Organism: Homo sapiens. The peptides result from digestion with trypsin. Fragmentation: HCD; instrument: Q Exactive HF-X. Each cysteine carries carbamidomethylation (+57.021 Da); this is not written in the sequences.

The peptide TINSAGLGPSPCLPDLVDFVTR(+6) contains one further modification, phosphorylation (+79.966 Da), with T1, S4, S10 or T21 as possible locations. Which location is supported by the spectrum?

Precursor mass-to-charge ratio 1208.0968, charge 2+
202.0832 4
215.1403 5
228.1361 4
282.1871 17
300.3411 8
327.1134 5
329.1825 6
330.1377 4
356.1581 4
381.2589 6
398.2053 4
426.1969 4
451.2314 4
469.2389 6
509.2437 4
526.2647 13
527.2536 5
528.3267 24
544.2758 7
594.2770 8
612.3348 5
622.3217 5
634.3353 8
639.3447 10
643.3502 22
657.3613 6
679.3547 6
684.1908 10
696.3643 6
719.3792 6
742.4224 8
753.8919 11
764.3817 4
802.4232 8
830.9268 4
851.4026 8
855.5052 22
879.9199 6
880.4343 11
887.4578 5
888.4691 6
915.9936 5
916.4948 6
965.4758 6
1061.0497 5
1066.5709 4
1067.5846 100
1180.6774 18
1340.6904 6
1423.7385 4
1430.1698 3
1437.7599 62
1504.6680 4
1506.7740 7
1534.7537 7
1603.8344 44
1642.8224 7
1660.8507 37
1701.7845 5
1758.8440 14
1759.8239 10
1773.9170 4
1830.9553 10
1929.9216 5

The site that agrees with b(6) at 544.2758, y(14)^2 at 851.4026 and y(15) at 1758.8440 is S10 and not S4. When tested against b(6) at 544.2758, y(14)^2 at 851.4026 and y(15) at 1758.8440, the placement at S10 holds and the placement at T1 does not. Localization to S10 is in line with y(4) at 528.3267, y(9) at 1067.5846 and y(12) at 1437.7599; localization to T21 is not. Site = S10; peptide = TINSAGLGPS(ph)PCLPDLVDFVTR(+6).

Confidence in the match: 99%
Peak annotations: 202.08 internal NS; 215.14 b(2); 228.14 internal IN; 282.19 y(2); 329.18 b(3); 381.26 y(3); 398.21 b(4)-18; 469.24 b(5)-18; 526.26 b(6)-18; 527.25 b(6)-17; 528.33 y(4); 544.28 b(6); 639.34 b(7)-18; 643.35 y(5); 657.36 b(7); 696.36 b(8)-18; 719.38 y(12)^2; 742.42 y(6); 753.89 y(13)-98^2; 802.42 y(14)-98^2; 830.93 y(15)-98^2; 851.40 y(14)^2; 855.51 y(7); 879.92 y(15)^2; 887.46 y(16)-98^2; 915.99 y(17)-98^2; 916.49 y(17)-98^2 13C; 1067.58 y(9); 1180.68 y(10); 1340.69 y(11); 1437.76 y(12); 1506.77 y(13)-98; 1603.83 y(14)-98; 1660.85 y(15)-98; 1701.78 y(14); 1758.84 y(15); 1773.92 y(16)-98; 1830.96 y(17)-98